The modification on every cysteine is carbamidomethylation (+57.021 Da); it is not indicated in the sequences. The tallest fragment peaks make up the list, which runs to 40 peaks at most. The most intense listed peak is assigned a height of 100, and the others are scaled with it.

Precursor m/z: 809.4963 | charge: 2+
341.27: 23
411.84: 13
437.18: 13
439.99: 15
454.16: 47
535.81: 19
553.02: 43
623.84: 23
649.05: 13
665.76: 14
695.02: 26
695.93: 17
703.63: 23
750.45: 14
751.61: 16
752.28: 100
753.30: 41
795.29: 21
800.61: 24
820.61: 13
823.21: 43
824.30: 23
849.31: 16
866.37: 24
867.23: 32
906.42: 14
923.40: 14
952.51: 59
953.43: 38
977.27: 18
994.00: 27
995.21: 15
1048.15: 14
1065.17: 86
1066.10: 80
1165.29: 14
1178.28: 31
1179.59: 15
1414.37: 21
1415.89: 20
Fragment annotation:
| m/z | ion |
|---|---|
| 454.16 | y4 |
| 695.02 | y7 |
| 752.28 | y8 |
| 823.21 | y9 |
| 952.51 | y10 |
| 1065.17 | y11 |
| 1178.28 | y12 |
| 703.63 | y14²⁺ |
| 439.99 | b4 |
| 795.29 | b7 |
| 866.37 | b8 |
| 923.40 | b9 |
| 649.05 | b6-NH3 |
| 849.31 | b8-NH3 |
| 906.42 | b9-NH3 |
| 977.27 | b10-NH3 |
| 553.02 | y5 or b5 |
| 800.61 | p-H2O²⁺ |
| 753.30 | y8 M+1 |
| 824.30 | y9 M+1 |
| 953.43 | y10 M+1 |
Call: VINLLLEAGAAVIHGK
P(correct): 99%
Elemental formula: C74H128N20O20; Theoretical neutral mass: 1616.9614 Da; Bonds covered: 8 of 15; Protein match: Ribonuclease J (rnj, A0A2T5IRA8); Protein positions: 346-361

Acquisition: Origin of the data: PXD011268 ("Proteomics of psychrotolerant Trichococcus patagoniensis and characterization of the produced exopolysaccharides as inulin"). The origin of the sample is Trichococcus patagoniensis. Sample details: strain: DSM 18806T; material: cells; treatment: growth at 0 °C; extract: French press lysate, in-gel tryptic digest; fraction: gel slice b. Proteolytic enzyme: trypsin. Spectra from LTQ Orbitrap, fragmentation method CID. Fragment masses are of low resolution, good to about 0.5 m/z.